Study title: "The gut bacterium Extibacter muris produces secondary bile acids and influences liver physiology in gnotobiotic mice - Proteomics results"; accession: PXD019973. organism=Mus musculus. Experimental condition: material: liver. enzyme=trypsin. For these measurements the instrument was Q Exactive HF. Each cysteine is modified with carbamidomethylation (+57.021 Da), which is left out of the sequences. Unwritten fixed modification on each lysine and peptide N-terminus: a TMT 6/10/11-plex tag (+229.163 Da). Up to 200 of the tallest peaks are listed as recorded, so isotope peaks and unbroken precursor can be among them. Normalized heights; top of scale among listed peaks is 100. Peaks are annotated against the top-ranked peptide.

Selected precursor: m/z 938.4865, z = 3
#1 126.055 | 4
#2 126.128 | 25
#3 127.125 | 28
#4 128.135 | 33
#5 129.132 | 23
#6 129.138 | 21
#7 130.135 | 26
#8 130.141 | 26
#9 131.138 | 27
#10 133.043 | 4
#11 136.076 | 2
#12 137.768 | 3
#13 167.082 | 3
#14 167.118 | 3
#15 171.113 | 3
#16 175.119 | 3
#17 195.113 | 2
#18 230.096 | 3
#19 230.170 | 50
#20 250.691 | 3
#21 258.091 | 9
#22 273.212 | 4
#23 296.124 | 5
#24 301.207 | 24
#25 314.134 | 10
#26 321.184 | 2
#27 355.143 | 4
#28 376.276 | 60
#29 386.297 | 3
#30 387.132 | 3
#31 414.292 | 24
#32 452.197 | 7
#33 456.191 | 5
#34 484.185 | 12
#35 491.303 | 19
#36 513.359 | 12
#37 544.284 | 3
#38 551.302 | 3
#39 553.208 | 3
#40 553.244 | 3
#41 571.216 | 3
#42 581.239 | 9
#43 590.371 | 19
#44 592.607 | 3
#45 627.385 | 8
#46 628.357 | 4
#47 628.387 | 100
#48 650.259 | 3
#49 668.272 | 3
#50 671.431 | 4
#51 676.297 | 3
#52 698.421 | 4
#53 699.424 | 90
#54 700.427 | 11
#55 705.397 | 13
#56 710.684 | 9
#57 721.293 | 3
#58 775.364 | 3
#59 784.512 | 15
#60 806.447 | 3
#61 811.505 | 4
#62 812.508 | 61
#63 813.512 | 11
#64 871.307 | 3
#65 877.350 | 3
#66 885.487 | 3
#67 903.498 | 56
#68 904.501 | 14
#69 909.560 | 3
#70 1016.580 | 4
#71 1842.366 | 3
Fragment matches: 376.276: y1 +K | 491.303: y2 +D | 590.371: y3 +V | 705.397: y4 +D | 806.447: y5 +T | 903.498: y6 +P | 1016.580: y7 +L | 301.207: b1 +A | 414.292: b2 +I | 513.359: b3 +V | 628.387: b4 +D | 699.424: b5 +A | 812.508: b6 +L | 909.560: b7 +P | 885.487: y6-H2O | 273.212: a1 | 386.297: a2 | 671.431: a5 | 784.512: a6 | 167.118: int(PP-CO) | 195.113: int(PP) | 230.096: int(PC-CO) | 258.091: int(PC) | 296.124: int(PTD-H2O) | 314.134: int(PTD) | 355.143: int(PPC) | 387.132: int(PCE) | 452.197: int(PPPC) | 484.185: int(PPCE) | 571.216: int(PPCES) | 581.239: int(PPPCE) | 668.272: int(PPPCES) | 133.043: Imm-C(cam) | 230.170: intact tag | 126.128: reporter | 127.125: reporter | 128.135: reporter | 129.132: reporter | 129.138: reporter | 130.135: reporter | 130.141: reporter | 131.138: reporter | 700.427: b5 iso1 | 813.512: b6 iso1 | 904.501: y6 iso1
Proposed peptide: AIVDALPPPCESACSLPTDVDK
P(correct): 99%
Could also be: none close
Mods: only the fixed ones; Formula: C116[13C]8H203N27[15N]2O40S2; Monoisotopic mass: 2812.4393 Da; Precursor error: -0.6 ppm; Explained intensity: 91%; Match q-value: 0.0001; Source protein: Inorganic pyrophosphatase (Ppa1, Q9D819); Location: 261-282; Organism: Mus musculus; Measured neutral mass: 2812.438 Da